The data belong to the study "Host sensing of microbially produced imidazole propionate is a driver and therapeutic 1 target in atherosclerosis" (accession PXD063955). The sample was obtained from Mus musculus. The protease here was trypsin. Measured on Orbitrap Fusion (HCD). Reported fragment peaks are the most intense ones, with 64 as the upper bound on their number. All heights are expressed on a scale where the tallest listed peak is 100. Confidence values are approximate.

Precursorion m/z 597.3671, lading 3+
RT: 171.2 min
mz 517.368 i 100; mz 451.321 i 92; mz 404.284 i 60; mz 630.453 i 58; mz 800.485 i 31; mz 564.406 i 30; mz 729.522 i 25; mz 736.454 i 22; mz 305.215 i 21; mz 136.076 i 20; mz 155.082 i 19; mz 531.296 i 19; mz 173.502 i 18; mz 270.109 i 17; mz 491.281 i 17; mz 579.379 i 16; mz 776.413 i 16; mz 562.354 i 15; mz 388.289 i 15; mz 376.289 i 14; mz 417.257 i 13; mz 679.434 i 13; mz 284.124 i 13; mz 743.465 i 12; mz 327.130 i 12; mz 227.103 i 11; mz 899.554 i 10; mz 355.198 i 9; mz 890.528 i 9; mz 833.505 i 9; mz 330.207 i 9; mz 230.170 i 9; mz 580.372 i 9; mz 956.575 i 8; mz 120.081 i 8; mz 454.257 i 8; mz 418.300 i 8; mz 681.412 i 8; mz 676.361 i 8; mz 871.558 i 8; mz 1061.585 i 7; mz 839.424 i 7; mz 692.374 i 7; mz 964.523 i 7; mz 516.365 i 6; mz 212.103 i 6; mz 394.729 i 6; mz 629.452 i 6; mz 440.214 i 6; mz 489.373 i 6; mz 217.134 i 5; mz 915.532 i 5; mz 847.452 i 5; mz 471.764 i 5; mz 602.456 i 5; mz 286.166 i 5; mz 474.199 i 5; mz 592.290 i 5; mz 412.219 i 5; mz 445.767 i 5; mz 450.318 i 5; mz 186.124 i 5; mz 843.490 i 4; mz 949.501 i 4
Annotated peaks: 681.412 -> y3 +K[+304.2071]ET; 454.257 -> y5++ +PE; 964.523 -> y6 +G; 1061.585 -> y7 +P; 531.296 -> y7++; 404.284 -> b1 +[+304.2071]-V; 517.368 -> b2 +L; 630.453 -> b3 +L; 729.522 -> b4 +V; 376.289 -> a1; 489.373 -> a2; 602.456 -> a3; 284.124 -> internal GPE; 305.215 -> intact tag
ID: [+304.2071]-VLLVPGPEK[+304.2071]ET [90%]
Modifications: a TMTpro tag on the N-terminus and a TMTpro tag on K9 | Theoretical neutral mass: 1789.0846 Da | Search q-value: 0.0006 | Protein: Synaptic vesicle membrane protein VAT-1 homolog (Vat1, Q62465) | Residues: 396-406 | Protein's organism: Mus musculus | Measured neutral mass: 1789.079 Da
Apparently also in the isolation window: [+304.2071]-VLPEGVGPGDIK[+304.2071], charge 3, m/z 597.03; its peaks: 451.321 -> y1; 564.406 -> y2; 679.434 -> y3; 736.454 -> y4; 743.465 -> b4; 800.485 -> b5; 833.505 -> y5; 890.528 -> y6; 899.554 -> b6; 956.575 -> b7